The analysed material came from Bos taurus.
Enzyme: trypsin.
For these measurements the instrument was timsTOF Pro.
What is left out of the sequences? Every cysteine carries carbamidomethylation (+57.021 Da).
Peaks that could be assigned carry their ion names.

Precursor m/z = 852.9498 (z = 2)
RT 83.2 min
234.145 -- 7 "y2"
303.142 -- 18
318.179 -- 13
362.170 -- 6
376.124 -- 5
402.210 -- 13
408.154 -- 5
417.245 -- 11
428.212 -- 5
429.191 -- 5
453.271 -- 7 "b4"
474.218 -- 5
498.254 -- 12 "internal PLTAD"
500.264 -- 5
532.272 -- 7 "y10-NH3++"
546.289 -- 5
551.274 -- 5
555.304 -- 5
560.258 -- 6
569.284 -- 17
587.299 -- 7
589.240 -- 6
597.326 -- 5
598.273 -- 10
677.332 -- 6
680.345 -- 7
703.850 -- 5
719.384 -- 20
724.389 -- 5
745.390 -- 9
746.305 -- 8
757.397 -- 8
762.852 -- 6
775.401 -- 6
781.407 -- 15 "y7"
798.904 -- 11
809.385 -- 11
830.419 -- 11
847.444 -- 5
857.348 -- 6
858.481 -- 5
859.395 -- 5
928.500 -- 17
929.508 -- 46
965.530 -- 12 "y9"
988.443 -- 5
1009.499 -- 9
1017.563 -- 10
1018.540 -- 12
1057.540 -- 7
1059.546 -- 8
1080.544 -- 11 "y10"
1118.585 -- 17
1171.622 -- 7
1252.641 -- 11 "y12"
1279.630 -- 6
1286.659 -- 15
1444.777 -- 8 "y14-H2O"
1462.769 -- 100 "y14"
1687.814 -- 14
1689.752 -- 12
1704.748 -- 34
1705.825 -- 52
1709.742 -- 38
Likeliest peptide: ELPLTADALTFAEVSK (confidence 90%)
PTMs: none; Elemental formula: C77H125N17O26; Calculated mass: 1703.8982 Da; Error: -7.7 ppm; Intensity explained: 24%; Bond coverage: 6 of 15; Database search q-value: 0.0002; Neutral mass: 1703.885 Da; Order not fixed by the main ion series: E1-L2, P3-L4, T5-A6, A8-L9, T10-V14, S15-K16